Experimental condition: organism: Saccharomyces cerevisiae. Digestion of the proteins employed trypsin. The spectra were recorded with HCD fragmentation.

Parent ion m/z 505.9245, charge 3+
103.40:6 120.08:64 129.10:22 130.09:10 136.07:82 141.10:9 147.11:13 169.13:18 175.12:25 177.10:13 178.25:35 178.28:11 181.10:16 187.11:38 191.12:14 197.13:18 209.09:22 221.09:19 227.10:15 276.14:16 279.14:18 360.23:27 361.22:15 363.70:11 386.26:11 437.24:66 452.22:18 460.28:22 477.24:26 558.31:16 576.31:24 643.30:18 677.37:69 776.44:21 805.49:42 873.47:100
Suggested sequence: YGFAGFPVTTDGKR [99%]
PTMs: none
Calculated monoisotopic mass: 1514.7518 Da
Matched intensity: 60%
Observed mass: 1514.752 Da
Labelled peaks: immonium F at 120.08, immonium Y at 136.07, int PV-CO at 169.13, y1 at 175.12, int PV at 197.13, b2 at 221.09, int GFA at 276.14, y3 at 360.23, y8(2+) at 437.24, y5-H2O at 558.31, y5 at 576.31, b6 at 643.30, y6 at 677.37, y7 at 776.44, y8 at 873.47